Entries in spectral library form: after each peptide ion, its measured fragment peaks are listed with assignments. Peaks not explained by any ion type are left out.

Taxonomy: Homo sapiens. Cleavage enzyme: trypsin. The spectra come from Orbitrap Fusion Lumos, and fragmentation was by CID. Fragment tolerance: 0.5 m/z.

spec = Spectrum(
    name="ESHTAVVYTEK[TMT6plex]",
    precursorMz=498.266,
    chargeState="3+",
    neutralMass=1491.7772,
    mass_to_charge=[253.2, 303.8, 376.3, 377.2, 385.4, 434.9, 444.4, 485.9, 492.5, 505.3, 506.2, 559.5, 606.3, 625.2, 626.3, 638.7, 724.3, 887.3],
    intensity=[0.020, 0.201, 0.374, 0.081, 0.249, 0.055, 0.146, 0.227, 1.000, 0.211, 0.070, 0.310, 0.110, 0.039, 0.019, 0.023, 0.090, 0.061],
    annotation=["y(2)^2", "y(3)^2", "y(1)", "y(1) iso1", "y(4)^2", "y(5)^2", "b(8)^2", "b(9)-H2O^2", "p-H2O^3", "y(2)", "y(2) iso1", "b(10)^2", "y(3)", "b(6)", "b(6) iso1", "y(9)^2", "b(7)", "b(8)"]
)
Estimated confidence: secure

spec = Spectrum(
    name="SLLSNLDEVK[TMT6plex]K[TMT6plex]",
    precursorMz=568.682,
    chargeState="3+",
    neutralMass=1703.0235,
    mass_to_charge=[173.1, 201.1, 314.2, 367.3, 376.2, 377.2, 401.2, 416.8, 481.4, 502.1, 515.3, 538.9, 562.8, 595.5, 610.3, 611.4, 612.4, 628.3, 629.3, 652.5, 656.1, 664.9, 696.0, 752.6, 872.4, 953.5, 954.5, 971.6, 972.4],
    intensity=[0.079, 0.105, 0.106, 0.664, 0.214, 0.020, 0.040, 0.221, 0.174, 0.843, 0.033, 0.990, 0.165, 0.312, 0.055, 0.108, 0.024, 0.130, 0.030, 0.352, 0.085, 0.171, 1.000, 0.739, 0.028, 0.036, 0.049, 0.072, 0.021],
    annotation=["a(2)", "b(2)", "b(3)", "y(2)^2", "y(1)", "y(1) iso1", "b(4)", "y(3)^2", "y(4)^2", "y(9)^3", "b(5)", "y(5)^2", "p-H2O^3", "y(6)^2", "b(6)-H2O", "b(6)-NH3", "b(6)-NH3 iso1", "b(6)", "b(6) iso1", "y(7)^2", "b(10)-H2O^2", "b(10)^2", "y(8)^2", "y(9)^2", "b(8)", "b(9)-H2O", "b(9)-NH3", "b(9)", "b(9) iso1"]
)
Estimated confidence: secure

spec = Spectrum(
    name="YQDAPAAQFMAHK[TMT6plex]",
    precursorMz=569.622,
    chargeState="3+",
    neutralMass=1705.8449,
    mass_to_charge=[275.1, 292.1, 376.3, 407.2, 408.1, 461.1, 478.1, 479.1, 558.2, 559.2, 615.6, 651.1, 708.3],
    intensity=[0.063, 0.261, 0.038, 0.094, 0.022, 0.040, 0.110, 0.042, 0.213, 0.038, 1.000, 0.301, 0.385],
    annotation=["b(2)-NH3", "b(2)", "y(1)", "b(3)", "b(3) iso1", "b(4)-NH3", "b(4)", "b(4) iso1", "b(5)-NH3", "b(5)-NH3 iso1", "y(9)^2", "y(10)^2", "y(11)^2"]
)
Estimated confidence: secure